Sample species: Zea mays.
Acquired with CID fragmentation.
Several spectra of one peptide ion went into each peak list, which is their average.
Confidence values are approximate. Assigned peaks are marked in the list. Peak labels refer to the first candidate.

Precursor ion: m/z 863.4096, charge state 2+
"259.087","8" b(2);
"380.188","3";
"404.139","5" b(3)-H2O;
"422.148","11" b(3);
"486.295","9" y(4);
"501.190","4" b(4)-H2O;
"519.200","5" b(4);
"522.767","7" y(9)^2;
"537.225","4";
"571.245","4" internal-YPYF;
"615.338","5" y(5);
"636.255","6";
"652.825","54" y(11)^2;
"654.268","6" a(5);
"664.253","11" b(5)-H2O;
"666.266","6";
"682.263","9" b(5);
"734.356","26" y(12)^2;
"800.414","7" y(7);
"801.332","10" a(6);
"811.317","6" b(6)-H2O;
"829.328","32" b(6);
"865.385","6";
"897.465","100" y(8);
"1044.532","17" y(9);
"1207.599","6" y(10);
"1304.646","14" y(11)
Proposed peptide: EEYPYFPGQEPTLR 99%
Modifications: none | Elemental formula: C80H112N18O25 | Calculated monoisotopic mass: 1724.8046 Da